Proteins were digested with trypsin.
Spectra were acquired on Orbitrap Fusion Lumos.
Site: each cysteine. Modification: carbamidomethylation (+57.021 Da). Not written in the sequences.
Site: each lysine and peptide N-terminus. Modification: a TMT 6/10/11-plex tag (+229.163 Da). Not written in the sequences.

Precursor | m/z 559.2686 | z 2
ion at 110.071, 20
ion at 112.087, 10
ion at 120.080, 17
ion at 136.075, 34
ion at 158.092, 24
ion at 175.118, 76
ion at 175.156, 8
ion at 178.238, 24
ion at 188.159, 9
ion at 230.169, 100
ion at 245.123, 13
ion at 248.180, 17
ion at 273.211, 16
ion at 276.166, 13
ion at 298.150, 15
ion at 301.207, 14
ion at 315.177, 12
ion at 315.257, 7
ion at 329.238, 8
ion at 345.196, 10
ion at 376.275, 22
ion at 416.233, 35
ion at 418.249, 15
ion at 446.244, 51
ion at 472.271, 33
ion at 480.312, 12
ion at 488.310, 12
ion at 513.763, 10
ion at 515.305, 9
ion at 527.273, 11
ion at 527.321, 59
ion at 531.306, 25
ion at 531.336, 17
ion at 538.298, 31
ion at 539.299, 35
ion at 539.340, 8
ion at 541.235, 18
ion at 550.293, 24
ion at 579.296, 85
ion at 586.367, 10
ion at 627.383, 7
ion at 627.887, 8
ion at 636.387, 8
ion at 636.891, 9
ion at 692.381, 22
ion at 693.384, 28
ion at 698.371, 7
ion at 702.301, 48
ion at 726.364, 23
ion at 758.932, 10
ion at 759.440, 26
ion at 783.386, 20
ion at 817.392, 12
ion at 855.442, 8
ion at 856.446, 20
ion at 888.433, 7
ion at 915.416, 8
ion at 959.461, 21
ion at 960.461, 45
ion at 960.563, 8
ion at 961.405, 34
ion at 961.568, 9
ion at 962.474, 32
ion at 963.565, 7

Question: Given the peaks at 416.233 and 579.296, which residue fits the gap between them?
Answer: The step is 163.063; tyrosine (Y) has residue mass 163.063 and matches it.

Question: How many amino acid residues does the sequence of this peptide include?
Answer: Length: 7 residues.

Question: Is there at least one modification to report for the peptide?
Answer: No modification to report.

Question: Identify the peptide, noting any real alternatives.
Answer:
1) ADYFGCR (confident)

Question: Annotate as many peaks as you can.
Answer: tag ion 230.169, b3 579.296, y1 175.118, y5 702.301, b2 416.233, imm. Y 136.075, y1-NH3 158.092, b4 726.364, b5 783.386, imm. F 120.080, a1 273.211, b1 301.207, imm. R-NH3 112.087, a4 698.371